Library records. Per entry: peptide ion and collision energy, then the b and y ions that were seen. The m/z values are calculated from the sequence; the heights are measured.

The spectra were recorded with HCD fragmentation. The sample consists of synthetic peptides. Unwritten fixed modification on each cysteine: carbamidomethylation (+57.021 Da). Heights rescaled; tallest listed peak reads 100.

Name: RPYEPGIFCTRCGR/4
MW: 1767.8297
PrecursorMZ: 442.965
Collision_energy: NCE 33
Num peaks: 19
175.119 10 y(1)
232.140 3 y(2)
254.161 26 b(2)
273.637 1 b(4)(2+)
274.640 1 y(4)(2+)
325.164 5 y(5)(2+)
392.171 6 y(3)
405.179 16 y(6)(2+)
408.531 13 y(10)(3+)
417.224 54 b(3)
478.713 91 y(7)(2+)
480.751 1 b(8)(2+)
535.255 30 y(8)(2+)
546.267 52 b(4)
548.272 3 y(4)
563.766 100 y(9)(2+)
612.292 83 y(10)(2+)
649.320 1 y(5)
700.341 21 b(6)

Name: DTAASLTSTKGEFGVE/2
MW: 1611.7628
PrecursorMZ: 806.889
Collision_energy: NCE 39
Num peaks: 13
148.060 100 y(1)
217.082 58 b(2)
247.129 25 y(2)
288.119 68 b(3)
359.156 36 b(4)
446.188 27 b(5)
451.219 8 y(4)
559.272 6 b(6)
733.362 6 b(15)(2+)
765.378 24 y(7)
953.457 10 y(9)
1033.516 8 b(11)
1054.505 15 y(10)

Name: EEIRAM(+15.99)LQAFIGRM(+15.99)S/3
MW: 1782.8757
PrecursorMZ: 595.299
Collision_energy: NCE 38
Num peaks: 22
106.050 8 y(1)
205.097 9 y(3)(2+)
253.085 6 y(2)
259.092 15 b(2)
290.150 4 y(5)(2+)
300.161 6 b(5)(2+)
373.679 4 b(6)(2+)
409.186 3 y(3)
430.221 2 b(7)(2+)
466.208 100 y(4)
528.278 13 b(4)
529.769 5 b(9)(2+)
579.292 68 y(5)
599.315 9 b(5)
706.860 4 y(12)(2+)
726.360 47 y(6)
746.350 35 b(6)
797.397 43 y(7)
859.434 23 b(7)
925.456 7 y(8)
987.493 7 b(8)
1058.530 11 b(9)

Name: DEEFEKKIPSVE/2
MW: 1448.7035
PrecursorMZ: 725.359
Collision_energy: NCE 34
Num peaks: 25
148.060 30 y(1)
245.077 100 b(2)
247.129 41 y(2)
334.161 8 y(3)
374.119 69 b(3)
400.747 1 y(7)(2+)
431.214 96 y(4)
510.256 3 b(8)(2+)
521.188 14 b(4)
538.803 14 y(9)(2+)
544.298 10 y(5)
558.782 4 b(9)(2+)
602.298 4 b(10)(2+)
603.324 13 y(10)(2+)
650.230 11 b(5)
651.832 6 b(11)(2+)
667.846 9 y(11)(2+)
672.393 11 y(6)
778.325 4 b(6)
800.488 15 y(7)
906.420 22 b(7)
929.530 15 y(8)
1019.504 36 b(8)
1076.599 6 y(9)
1203.589 2 b(10)

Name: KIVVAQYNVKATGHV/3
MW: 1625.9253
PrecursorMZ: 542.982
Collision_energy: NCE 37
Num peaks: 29
118.086 11 y(1)
207.111 3 y(4)(2+)
242.186 22 b(2)
255.145 51 y(2)
306.677 9 y(6)(2+)
312.167 34 y(3)
320.213 3 b(6)(2+)
341.255 20 b(3)
413.214 39 y(4)
440.323 14 b(4)
484.251 75 y(5)
494.764 22 y(9)(2+)
511.360 19 b(5)
558.793 17 y(10)(2+)
594.312 68 y(11)(2+)
612.346 100 y(6)
639.419 18 b(6)
643.846 26 y(12)(2+)
693.380 14 y(13)(2+)
711.415 29 y(7)
749.922 5 y(14)(2+)
802.482 8 b(7)
825.458 50 y(8)
916.525 7 b(8)
988.521 69 y(9)
1015.594 6 b(9)
1116.580 15 y(10)
1187.617 38 y(11)
1286.685 6 y(12)

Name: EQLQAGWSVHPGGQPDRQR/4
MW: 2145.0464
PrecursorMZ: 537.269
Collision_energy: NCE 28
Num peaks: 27
175.119 2 y(1)
230.143 5 y(3)(2+)
258.108 27 b(2)
303.178 1 y(2)
337.509 2 y(9)(3+)
371.193 4 b(3)
383.195 13 y(10)(3+)
416.218 2 y(11)(3+)
428.723 1 y(7)(2+)
445.229 27 y(12)(3+)
457.234 4 y(8)(2+)
459.279 4 y(3)
499.251 2 b(4)
505.760 88 y(9)(2+)
507.255 26 y(13)(3+)
526.262 80 y(14)(3+)
549.941 100 y(15)(3+)
574.289 51 y(10)(2+)
592.628 9 y(16)(3+)
617.304 2 b(11)(2+)
623.824 22 y(11)(2+)
630.322 15 y(17)(3+)
667.340 68 y(12)(2+)
760.379 11 y(13)(2+)
788.890 31 y(14)(2+)
824.409 44 y(15)(2+)
888.438 1 y(16)(2+)